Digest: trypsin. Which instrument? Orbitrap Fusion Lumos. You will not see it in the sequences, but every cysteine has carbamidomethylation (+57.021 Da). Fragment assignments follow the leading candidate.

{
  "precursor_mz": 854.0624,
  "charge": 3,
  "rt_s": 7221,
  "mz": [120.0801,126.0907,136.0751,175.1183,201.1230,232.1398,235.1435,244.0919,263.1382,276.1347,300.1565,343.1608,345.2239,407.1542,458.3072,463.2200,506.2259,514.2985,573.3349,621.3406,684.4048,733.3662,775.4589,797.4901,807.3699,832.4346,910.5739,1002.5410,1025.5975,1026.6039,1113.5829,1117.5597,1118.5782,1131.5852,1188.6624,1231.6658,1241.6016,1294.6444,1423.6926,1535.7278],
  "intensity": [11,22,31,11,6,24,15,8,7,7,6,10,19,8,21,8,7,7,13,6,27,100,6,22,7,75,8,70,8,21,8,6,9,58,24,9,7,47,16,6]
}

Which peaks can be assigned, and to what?
126.0907 (K(ac)-NH3 immonium) | 136.0751 (Y immonium) | 175.1183 (y1) | 201.1230 (int(LS)) | 232.1398 (y2) | 235.1435 (a2) | 244.0919 (int(QD)) | 263.1382 (b2) | 300.1565 (int(EK[Acetyl])) | 345.2239 (y3) | 407.1542 (int(YQD)) | 458.3072 (y4) | 463.2200 (int(YEK[Acetyl])) | 506.2259 (b4) | 573.3349 (y5) | 733.3662 (y6) | 807.3699 (b7) | 832.4346 (y7) | 1002.5410 (y8) | 1113.5829 (y9-H2O) | 1131.5852 (y9) | 1294.6444 (y10) | 1423.6926 (y11)

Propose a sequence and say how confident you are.
VYQDMGLSDQEYEK[Acetyl]VCDILGR - fairly confident, 90%

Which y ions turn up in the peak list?
y1, y2, y3, y4, y5, y6, y7, y8, y9, y10 and y11.

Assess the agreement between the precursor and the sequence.
From the calculated m/z, 854.0613, an error of +1.3 ppm follows.

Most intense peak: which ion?
Ion y6 is the peak at m/z 733.3662: the last 6 residues (CDILGR), charge 1+.

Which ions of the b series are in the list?
b2, b4 and b7.